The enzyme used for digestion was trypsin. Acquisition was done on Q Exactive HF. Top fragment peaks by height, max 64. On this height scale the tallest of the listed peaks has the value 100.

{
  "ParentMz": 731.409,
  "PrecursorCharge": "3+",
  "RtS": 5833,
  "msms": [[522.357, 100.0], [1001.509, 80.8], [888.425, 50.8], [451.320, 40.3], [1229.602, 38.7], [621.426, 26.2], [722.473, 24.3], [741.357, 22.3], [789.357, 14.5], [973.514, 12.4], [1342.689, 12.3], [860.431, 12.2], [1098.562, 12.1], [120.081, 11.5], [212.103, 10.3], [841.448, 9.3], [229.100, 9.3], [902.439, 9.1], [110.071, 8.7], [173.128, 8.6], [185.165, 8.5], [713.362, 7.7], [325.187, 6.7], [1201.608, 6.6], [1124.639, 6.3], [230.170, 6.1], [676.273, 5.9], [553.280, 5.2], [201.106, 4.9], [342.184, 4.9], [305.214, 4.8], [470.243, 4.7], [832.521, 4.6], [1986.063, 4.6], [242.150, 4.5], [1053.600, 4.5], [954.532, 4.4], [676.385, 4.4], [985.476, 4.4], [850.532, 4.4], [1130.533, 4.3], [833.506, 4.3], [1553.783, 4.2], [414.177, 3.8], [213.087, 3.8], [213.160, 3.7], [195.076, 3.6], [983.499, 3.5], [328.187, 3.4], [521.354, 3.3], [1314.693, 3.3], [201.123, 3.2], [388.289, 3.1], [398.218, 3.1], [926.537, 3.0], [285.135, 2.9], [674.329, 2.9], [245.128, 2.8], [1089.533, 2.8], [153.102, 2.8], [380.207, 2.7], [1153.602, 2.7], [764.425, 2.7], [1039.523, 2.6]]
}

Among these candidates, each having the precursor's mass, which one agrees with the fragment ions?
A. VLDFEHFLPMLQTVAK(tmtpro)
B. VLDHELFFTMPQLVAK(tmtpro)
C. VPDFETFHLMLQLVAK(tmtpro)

Selected: A, VLDFEHFLPMLQTVAK(tmtpro). Matched b and y ions by option: 13 for A, 6 for B and 3 for C.

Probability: 0.99
Labelled peaks: imm(H) = 110.071, imm(F) = 120.081, int TV-CO = 173.128, a2 = 185.165, int PM-CO = 201.106, int TV = 201.123, b2 = 213.160, int PM = 229.100, int LQ = 242.150, int HF = 285.135, tag ion = 305.214, b3 = 328.187, int LPM = 342.184, int HFL = 398.218, int FEH = 414.177, y1 = 451.320, int PMLQ = 470.243, y2 = 522.357, y3 = 621.426, a6 = 713.362, y4 = 722.473, b6 = 741.357, y5-H2O = 832.521, y5-NH3 = 833.506, y5 = 850.532, a7 = 860.431, b7 = 888.425, a8 = 973.514, b8-H2O = 983.499, b8 = 1001.509, b9 = 1098.562, a10 = 1201.608, b10 = 1229.602, a11 = 1314.693, b11 = 1342.689, b13-H2O = 1553.783